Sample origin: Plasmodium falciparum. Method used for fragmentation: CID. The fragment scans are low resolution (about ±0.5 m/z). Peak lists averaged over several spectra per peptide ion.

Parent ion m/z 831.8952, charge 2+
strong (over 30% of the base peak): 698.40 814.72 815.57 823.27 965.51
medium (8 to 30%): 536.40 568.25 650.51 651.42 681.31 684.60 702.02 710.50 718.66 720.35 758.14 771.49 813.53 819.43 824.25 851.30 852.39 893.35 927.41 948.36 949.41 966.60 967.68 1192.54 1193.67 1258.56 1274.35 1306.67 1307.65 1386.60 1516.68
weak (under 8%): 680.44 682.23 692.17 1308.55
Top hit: NLENNINNSNFQNK
Est. probability: 99%
Alternatives: none
Mods: none
Elemental formula: C68H107N23O26
Monoisotopic mass: 1661.7758 Da
Protein match: Lipoate--protein ligase 1 (LipL1, Q8IEG9)
Location: 251-264
Protein's organism: Plasmodium falciparum
Order not shown by the fragments: N1-L2, N5-I6, N7-S9, F11-N13
Labelled peaks: y4 536.40; b5-NH3 568.25; y5 650.51; b6-H2O 680.44; b6-NH3 681.31; b6-NH3 13C 682.23; b6 698.40; y12 2+ 718.66; y6-NH3 720.35; prec-H2O 2+ 823.27; y8 965.51; y8 13C 966.60; y10 1192.54; y11 1306.67; y11 13C 1307.65; b13 1516.68